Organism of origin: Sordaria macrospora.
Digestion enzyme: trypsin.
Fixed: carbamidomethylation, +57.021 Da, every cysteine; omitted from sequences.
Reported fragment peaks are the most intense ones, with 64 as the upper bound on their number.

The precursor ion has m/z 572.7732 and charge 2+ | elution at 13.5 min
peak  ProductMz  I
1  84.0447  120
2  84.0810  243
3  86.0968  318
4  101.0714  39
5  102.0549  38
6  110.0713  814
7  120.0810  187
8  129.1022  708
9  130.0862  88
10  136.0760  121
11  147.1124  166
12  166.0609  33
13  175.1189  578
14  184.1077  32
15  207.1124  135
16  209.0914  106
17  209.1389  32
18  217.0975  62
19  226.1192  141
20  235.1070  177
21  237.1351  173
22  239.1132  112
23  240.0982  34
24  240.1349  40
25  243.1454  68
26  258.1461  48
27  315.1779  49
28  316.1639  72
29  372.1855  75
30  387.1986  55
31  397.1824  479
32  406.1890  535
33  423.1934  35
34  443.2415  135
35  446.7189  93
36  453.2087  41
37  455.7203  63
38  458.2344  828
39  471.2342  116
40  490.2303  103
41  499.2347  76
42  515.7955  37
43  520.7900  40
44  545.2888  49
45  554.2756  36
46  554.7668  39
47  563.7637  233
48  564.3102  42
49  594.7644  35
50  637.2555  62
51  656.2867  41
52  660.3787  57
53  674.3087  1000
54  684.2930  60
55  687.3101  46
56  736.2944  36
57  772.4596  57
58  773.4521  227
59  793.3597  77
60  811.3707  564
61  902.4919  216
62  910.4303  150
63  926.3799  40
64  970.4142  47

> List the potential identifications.
FSVHTDAPDR, 99%

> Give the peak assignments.
175.1189: y(1) | 387.1986: y(3) | 458.2344: y(4) | 674.3087: y(6) | 811.3707: y(7) | 406.1890: y(7) 2+ | 910.4303: y(8) | 455.7203: y(8) 2+ | 499.2347: y(9) 2+ | 235.1070: b(2) | 471.2342: b(4) | 687.3101: b(6) | 970.4142: b(9) | 793.3597: y(7)-H2O | 397.1824: y(7)-H2O 2+ | 446.7189: y(8)-H2O 2+ | 490.2303: y(9)-H2O 2+ | 217.0975: b(2)-H2O | 316.1639: b(3)-H2O | 554.2756: b(5)-H2O | 207.1124: a(2) | 443.2415: a(4) | 563.7637: prec-H2O 2+ | 209.1389: int. VH-CO | 237.1351: int. VH | 239.1132: int. HT | 453.2087: int. VHTD | 110.0713: Imm-H | 120.0810: Imm-F

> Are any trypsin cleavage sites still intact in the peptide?
None were missed.

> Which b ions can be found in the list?
b2, b4, b6 and b9.

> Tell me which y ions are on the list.
y1, y3, y4, y6, y7, y8 and y9.